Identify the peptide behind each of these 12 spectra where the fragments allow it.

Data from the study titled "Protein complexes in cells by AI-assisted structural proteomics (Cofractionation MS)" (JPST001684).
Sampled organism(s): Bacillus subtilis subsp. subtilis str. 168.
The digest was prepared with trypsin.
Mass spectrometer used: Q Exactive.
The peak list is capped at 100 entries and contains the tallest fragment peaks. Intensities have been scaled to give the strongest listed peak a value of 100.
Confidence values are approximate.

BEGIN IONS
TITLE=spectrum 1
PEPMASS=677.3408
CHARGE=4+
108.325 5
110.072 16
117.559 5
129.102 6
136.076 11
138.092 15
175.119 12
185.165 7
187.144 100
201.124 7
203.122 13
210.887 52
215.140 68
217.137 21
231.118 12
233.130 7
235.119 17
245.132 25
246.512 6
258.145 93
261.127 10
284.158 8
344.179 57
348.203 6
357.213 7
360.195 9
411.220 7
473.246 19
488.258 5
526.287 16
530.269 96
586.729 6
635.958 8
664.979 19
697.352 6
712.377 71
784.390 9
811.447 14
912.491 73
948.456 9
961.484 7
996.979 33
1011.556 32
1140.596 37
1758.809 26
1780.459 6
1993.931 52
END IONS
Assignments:
  258.145 b3
  996.979 y18++
  1758.809 y16
  664.979 y18+++
  110.072 H immonium
  175.119 y1
  136.076 Y immonium
  948.456 y17++
  357.213 b4
  348.203 int(LPH)
  488.258 b5
Plausible peptides:
1. SGLVMLLPHGYEGQGPEHSSGRIER	high, 90%

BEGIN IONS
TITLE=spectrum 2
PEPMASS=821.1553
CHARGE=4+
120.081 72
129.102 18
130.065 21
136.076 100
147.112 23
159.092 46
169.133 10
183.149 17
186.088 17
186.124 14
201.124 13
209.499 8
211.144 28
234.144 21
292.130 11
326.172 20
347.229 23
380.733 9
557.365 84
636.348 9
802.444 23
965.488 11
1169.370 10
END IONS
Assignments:
  136.076 Y immonium
  557.365 y5
  120.081 F immonium
  159.092 W immonium
  211.144 int(PL)
  802.444 y7
  147.112 y1
  347.229 y3
  234.144 y2
  326.172 int(PVE)
  129.102 y1-H2O
  186.088 int(AN)
  183.149 int(PL-CO)
  201.124 int(LS)
  292.130 b2
Plausible peptides:
1. QYIEMWANVPVEVHVASEFSYNMPLLSK	low, 60%
2. something unlisted	low, 40%

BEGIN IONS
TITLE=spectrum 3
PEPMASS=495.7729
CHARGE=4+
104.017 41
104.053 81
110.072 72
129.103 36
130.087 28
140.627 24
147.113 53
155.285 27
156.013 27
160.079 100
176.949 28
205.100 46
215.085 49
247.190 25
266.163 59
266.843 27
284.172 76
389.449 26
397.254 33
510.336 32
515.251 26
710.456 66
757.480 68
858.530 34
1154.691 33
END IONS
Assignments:
  284.172 y2
  110.072 H immonium
  710.456 y6
  266.163 y2-H2O
  147.113 y1
  129.103 y1-H2O
  397.254 y3
  510.336 y4
  130.087 y1-NH3
Plausible peptides:
1. TQRPSVC[+71.0371]NAIESLLIHK	high, 90%

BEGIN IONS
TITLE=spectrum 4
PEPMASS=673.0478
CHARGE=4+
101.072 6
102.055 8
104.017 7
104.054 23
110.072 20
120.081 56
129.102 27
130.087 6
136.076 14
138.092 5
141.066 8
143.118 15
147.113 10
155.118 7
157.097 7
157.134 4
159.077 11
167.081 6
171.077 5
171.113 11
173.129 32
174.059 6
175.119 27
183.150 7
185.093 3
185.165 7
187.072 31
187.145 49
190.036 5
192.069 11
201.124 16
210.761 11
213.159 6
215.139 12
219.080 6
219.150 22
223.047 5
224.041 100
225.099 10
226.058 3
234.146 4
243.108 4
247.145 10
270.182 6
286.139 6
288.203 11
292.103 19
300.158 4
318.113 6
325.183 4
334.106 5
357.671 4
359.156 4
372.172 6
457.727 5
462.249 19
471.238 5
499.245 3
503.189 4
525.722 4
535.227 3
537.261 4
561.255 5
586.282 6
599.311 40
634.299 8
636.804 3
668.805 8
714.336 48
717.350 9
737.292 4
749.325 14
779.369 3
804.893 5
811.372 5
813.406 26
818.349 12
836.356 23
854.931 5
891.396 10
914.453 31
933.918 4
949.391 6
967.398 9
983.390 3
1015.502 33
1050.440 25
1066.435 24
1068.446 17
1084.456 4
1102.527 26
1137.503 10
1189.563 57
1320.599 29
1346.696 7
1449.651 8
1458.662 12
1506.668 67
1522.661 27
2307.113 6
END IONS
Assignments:
  1189.563 y10
  120.081 F immonium
  714.336 y5
  599.311 y4
  1015.502 y8
  173.129 int(TV-CO)
  187.072 int(GE)
  914.453 y7
  175.119 y1
  1522.661 y13
  129.102 int(VG-CO)
  813.406 y6
  1102.527 y9
  1050.440 b9-H2O
  836.356 b7
  104.054 M immonium
  219.150 a2
  110.072 H immonium
  462.249 y3
  1068.446 b9
  201.124 int(TV)
  136.076 Y immonium
  749.325 b6
  818.349 b7-H2O
  1458.662 y13-CH4SO
  288.203 y2
  159.077 int(GE-CO)
  247.145 b2
  225.099 int(SH)
  967.398 b8
  102.055 E immonium
  668.805 y11++
  634.299 b5
  157.097 int(VG)
  949.391 b8-H2O
  586.282 y10-H2O++
  286.139 int(VGE)
  219.080 int(SM)
  471.238 b4
  334.106 int(DSM)
  457.727 y7++
  811.372 y14++
  525.722 b9-H2O++
  357.671 y5++
  300.158 y4++
  503.189 int(SHYD)
  535.227 int(FSHY)
  636.804 y11-CH4SO++
  779.369 y14-CH4SO++
  499.245 y8-H2O++
Plausible peptides:
1. VFSHYDSMTVGEM[+15.9949]SSTTVDHC[+71.0371]IR	high, 90%

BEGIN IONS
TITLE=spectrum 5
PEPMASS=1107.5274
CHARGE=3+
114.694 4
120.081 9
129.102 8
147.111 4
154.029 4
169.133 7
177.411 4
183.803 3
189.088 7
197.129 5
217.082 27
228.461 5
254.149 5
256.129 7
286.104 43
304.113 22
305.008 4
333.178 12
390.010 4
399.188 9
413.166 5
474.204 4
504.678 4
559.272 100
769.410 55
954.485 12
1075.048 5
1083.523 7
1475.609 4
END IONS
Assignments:
  559.272 y5
  769.410 y7
  286.104 b3-H2O
  217.082 b2
  304.113 b3
  333.178 y3
  954.485 y9
  120.081 F immonium
  399.188 b4-H2O
  129.102 y1-H2O
  1083.523 y10
  189.088 a2
  169.133 int(PV-CO)
  197.129 int(PV)
  254.149 int(PVG)
  413.166 int(PEGE)
  474.204 int(DMNI)
  147.111 y1
Plausible peptides:
1. SESLPVGFAKPDMNIFIM(+15.99)DEEGQPLPEGEK	low, 60%
2. SESLPVGFAKPDM(+15.99)NIFIMDEEGQPLPEGEK	very low, 30%
The site of the modification is ambiguous.

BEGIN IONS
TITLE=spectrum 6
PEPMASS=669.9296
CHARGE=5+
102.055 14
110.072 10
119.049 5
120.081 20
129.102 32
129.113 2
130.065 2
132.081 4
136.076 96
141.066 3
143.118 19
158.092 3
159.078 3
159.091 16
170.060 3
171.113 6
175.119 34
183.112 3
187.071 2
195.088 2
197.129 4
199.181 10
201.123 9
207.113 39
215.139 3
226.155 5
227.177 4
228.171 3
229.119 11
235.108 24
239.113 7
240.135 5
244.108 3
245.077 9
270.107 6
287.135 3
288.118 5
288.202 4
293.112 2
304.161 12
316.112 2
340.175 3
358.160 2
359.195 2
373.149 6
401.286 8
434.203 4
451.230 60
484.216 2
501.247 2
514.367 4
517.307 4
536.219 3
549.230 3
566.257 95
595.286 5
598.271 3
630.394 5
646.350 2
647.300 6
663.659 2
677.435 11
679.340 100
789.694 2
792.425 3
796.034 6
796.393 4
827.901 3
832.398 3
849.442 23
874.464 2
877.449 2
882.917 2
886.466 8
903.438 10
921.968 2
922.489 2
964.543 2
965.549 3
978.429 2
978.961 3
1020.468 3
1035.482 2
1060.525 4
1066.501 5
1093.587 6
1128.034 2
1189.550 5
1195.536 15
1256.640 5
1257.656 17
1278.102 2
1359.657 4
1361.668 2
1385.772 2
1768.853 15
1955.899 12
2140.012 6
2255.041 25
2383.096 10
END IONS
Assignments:
  679.340 y5
  136.076 Y immonium
  566.257 y4
  451.230 y3
  207.113 int(SF-CO)
  175.119 y1
  2255.041 b19
  235.108 int(SF)
  849.442 y7
  120.081 F immonium
  143.118 int(LG-CO)
  159.091 W immonium
  1195.536 b10
  102.055 E immonium
  1955.899 b16
  304.161 y2
  229.119 int(DI)
  110.072 H immonium
  903.438 b8
  199.181 int(IL-CO)
  201.123 int(DI-CO)
  245.077 int(DE)
  373.149 b3
  171.113 int(LG)
  2140.012 b18
  1189.550 y10-NH3
  1066.501 b9
  595.286 y10-NH3++
  226.155 int(KP)
  227.177 int(IL)
  434.203 y3-NH3
  244.108 b2
  792.425 y6
  827.901 b14++
  549.230 y4-NH3
  598.271 b10++
  287.135 y2-NH3
  832.398 b7
  159.078 int(GE-CO)
  158.092 y1-NH3
  340.175 y5++
  187.071 int(GE)
  501.247 b4
  129.113 R immonium
  293.112 int(YE)
  316.112 int(ADE)
  1128.034 b19++
  358.160 int(DEL)
  484.216 b4-NH3
Plausible peptides:
1. WGEKPSFAYEPKPHWDIADELGILDFER	very high, 99%

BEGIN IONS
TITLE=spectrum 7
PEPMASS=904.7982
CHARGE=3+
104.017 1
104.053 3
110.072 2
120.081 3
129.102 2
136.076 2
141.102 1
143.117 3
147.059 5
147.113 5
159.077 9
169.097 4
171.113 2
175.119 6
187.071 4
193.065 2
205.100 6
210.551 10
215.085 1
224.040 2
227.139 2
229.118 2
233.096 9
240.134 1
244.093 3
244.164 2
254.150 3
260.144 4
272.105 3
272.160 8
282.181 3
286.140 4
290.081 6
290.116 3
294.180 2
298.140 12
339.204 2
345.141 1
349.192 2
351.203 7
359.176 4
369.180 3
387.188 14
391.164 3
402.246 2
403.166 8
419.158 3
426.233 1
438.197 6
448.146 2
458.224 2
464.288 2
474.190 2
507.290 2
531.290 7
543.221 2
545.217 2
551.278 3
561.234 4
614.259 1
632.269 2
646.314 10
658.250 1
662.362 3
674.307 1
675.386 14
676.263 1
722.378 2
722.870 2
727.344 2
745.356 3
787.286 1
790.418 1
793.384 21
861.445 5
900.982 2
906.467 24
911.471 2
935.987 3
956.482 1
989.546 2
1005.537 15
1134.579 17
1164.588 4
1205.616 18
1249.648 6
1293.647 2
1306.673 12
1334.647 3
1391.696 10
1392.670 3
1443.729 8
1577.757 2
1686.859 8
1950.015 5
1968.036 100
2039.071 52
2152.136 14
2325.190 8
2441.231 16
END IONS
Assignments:
  1968.036 y19
  2039.071 y20
  1134.579 y10-H2O
  2441.231 y23
  387.188 b4
  675.386 y6
  2152.136 y21
  1306.673 y12
  159.077 b2
  1443.729 y13
  1686.859 y16
  403.166 int(IDC[+71.0371])
  272.160 b3
  351.203 y3
  290.081 int(DC[+71.0371])
  1249.648 y11
  147.113 y1
  861.445 y8
  1950.015 y19-H2O
  187.071 int(GE)
  169.097 int(AP)
  561.234 b5
  359.176 int(C[+71.0371]LA)
  286.140 int(GID)
  254.150 b3-H2O
  745.356 b7
  282.181 int(LAP)
  369.180 b4-H2O
  143.117 int(GI-CO)
  120.081 F immonium
  935.987 y18++
  129.102 y1-H2O
  722.378 y13++
  110.072 H immonium
  294.180 y2
  229.118 int(ID)
  464.288 y4
  136.076 Y immonium
  171.113 int(GI)
  989.546 y9
  244.164 a3
  339.204 int(PALG)
  727.344 b7-H2O
  543.221 b5-H2O
  426.233 int(PALGS)
  141.102 int(AP-CO)
  240.134 int(APA)
Plausible peptides:
1. TGIDC[+71.0371]LAPALGSVHGPYKGEPNLGFK	high, 90%

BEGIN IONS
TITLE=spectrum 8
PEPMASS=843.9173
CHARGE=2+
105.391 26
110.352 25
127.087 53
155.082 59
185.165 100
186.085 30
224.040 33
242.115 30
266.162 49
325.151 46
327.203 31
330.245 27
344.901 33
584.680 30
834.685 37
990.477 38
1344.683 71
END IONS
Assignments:
  1344.683 y12
  155.082 b2
  127.087 a2
  266.162 y2-H2O
  325.151 b4-H2O
  990.477 y8
  242.115 int(SPG)
Plausible peptides:
1. GPTSPGSLAMYQNVHK	low, 60%
2. something unlisted	low, 40%

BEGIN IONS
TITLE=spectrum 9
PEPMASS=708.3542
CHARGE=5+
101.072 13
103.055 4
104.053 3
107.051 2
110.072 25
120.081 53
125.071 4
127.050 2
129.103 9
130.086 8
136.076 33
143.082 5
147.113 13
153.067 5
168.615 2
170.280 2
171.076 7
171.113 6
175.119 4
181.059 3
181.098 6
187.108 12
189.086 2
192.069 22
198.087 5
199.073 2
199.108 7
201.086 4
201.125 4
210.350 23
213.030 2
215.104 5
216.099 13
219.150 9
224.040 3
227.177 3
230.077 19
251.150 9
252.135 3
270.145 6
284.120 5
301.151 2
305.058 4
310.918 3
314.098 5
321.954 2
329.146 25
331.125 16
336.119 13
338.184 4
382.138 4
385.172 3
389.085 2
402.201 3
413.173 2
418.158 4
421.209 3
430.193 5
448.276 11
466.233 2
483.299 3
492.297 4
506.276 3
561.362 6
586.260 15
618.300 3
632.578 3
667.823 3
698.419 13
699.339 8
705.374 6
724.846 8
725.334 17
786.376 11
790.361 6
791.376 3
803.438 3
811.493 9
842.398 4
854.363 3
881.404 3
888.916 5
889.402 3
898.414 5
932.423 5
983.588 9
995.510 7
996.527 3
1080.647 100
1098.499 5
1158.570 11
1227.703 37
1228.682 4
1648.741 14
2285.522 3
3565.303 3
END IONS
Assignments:
  1080.647 y10
  120.081 F immonium
  1227.703 y11
  136.076 Y immonium
  329.146 int(NDV)
  110.072 H immonium
  230.077 int(ND)
  331.125 int(TND)
  586.260 b5
  1648.741 b15-H2O
  101.072 Q immonium
  336.119 b3
  147.113 y1
  216.099 int(NT)
  698.419 y6
  187.108 int(DV-CO)
  448.276 y4
  786.376 b7
  251.150 int(IH)
  129.103 y1-H2O
  811.493 y7
  983.588 y9
  699.339 b6
  130.086 y1-NH3
  724.846 b13++
  199.108 int(PT)
  171.076 int(ST-H2O)
  171.113 int(PT-CO)
  181.098 int(PT-H2O)
  270.145 int(PTA)
  561.362 y5
  790.361 b14++
  430.193 int(TNDV)
  888.916 b16-H2O++
  932.423 b17-H2O++
  198.087 int(NT-H2O)
  215.104 int(DV)
  492.297 y9++
  418.158 int(STND)
  338.184 int(HLS)
  201.125 int(LS)
  889.402 b16-NH3++
  667.823 b12++
  104.053 M immonium
  618.300 b11++
  252.135 int(PTA-H2O)
  483.299 y9-H2O++
  189.086 int(ST)
Plausible peptides:
1. GDYIHLSPNTHVNMSQSTNDVFPTAIHISTLK	very high, 99%

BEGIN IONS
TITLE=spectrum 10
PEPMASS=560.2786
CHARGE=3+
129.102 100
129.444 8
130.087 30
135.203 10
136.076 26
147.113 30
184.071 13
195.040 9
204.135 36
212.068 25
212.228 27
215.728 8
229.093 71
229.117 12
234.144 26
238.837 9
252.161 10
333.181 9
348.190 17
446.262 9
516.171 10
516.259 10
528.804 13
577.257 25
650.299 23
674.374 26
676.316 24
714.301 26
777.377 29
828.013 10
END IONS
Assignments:
  129.102 y1-H2O
  204.135 y2
  130.087 y1-NH3
  147.113 y1
  674.374 y6
  714.301 b6
  136.076 Y immonium
  650.299 b6-CH4SO
  333.181 y3
  446.262 y4
Plausible peptides:
1. RHM(+15.99)GTDYKVEIEGK	high, 90%

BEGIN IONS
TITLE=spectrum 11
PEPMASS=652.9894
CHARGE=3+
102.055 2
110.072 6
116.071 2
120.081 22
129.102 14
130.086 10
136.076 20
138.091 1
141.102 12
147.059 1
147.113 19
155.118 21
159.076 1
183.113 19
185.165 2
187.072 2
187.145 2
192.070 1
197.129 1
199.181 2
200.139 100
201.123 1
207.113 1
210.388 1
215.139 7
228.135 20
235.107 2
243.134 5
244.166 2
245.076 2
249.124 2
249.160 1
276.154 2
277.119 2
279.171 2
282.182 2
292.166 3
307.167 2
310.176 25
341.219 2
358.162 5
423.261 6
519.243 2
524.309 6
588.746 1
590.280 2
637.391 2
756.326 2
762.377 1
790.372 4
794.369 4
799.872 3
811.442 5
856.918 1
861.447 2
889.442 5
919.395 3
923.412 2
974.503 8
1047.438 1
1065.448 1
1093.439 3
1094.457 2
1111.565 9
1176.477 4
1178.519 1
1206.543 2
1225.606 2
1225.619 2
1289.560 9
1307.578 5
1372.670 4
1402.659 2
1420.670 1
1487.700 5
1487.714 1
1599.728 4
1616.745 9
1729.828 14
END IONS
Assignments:
  200.139 a2
  310.176 y2
  120.081 F immonium
  228.135 b2
  136.076 Y immonium
  147.113 y1
  1729.828 y13
  129.102 y1-H2O
  130.086 y1-NH3
  1616.745 y12
  1111.565 y8
  974.503 y7
  215.139 int(IT)
  524.309 y4
  110.072 H immonium
  423.261 y3
  358.162 int(IED)
  243.134 int(IE)
  1487.700 y11
  811.442 y6
  1599.728 y12-NH3
  1372.670 y10
  799.872 y12-H2O++
  292.166 y2-H2O
  341.219 b3
  245.076 int(ED)
  102.055 E immonium
  1225.606 y9
  187.145 int(IT-CO)
  637.391 y5
  197.129 int(IT-H2O)
Plausible peptides:
1. NIIEDFNHYC[+71.0371]ITLYK	high, 90%

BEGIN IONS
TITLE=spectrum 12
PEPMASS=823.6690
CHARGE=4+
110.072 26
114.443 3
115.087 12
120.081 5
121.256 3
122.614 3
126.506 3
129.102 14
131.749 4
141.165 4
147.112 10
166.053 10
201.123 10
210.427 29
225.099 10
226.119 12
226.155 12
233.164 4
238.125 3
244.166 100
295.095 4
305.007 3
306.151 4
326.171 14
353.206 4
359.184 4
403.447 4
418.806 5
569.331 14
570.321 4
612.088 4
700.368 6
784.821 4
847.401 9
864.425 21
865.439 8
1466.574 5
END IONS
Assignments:
  244.166 y2
  110.072 H immonium
  864.425 b8
  326.171 int(PLD)
  569.331 y5
  129.102 y1-H2O
  226.119 int(PQ)
  226.155 y2-H2O
  201.123 int(IS)
  147.112 y1
  225.099 b2
  847.401 b8-NH3
  700.368 y6
Plausible peptides:
1. HSKPTQANPQGGISNQEAPIHVSNVMPLDPK	low, 60%
2. something unlisted	low, 40%